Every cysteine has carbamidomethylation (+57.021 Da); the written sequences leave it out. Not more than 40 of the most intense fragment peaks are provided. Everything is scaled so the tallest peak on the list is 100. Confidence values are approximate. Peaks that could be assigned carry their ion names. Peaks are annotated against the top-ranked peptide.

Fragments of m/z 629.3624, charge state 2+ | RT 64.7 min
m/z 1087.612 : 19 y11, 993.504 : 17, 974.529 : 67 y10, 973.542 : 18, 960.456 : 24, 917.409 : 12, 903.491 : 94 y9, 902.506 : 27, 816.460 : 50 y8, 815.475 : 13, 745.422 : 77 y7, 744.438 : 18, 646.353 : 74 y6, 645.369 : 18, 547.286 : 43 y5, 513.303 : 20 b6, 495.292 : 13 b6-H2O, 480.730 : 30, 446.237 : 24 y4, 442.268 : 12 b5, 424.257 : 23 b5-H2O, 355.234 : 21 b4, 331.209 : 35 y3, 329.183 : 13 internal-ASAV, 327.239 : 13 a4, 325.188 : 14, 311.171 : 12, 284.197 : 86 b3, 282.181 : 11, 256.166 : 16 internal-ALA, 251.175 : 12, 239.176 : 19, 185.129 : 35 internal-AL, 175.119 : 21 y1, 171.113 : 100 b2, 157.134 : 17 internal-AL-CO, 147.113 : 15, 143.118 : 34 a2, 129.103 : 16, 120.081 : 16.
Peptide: VALASAVVTN[Deamidated]GVR [high]
Mods: deamidation on N10 | Molecular formula: C54H96N16O18 | Protein's organism: Pristionchus pacificus | Precursor neutral mass: 1256.710 Da | Order not fixed by the main ion series: V1-A2, G11-V12

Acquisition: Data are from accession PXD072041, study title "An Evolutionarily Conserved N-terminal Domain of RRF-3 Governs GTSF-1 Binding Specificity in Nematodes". Species in the dataset: Caenorhabditis briggsae and Pristionchus pacificus. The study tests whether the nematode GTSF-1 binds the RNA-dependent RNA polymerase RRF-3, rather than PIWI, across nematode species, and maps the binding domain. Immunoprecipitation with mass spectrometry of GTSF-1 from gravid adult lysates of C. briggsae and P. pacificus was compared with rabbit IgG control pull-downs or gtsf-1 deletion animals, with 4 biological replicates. Conditions of this sample: material: whole animals (gravid adults); genotype: wild type; treatment: IgG control (rabbit IgG); time: adult; extract: immunoprecipitation. Enzyme: trypsin. Fragmentation: HCD; instrument: Q Exactive Plus.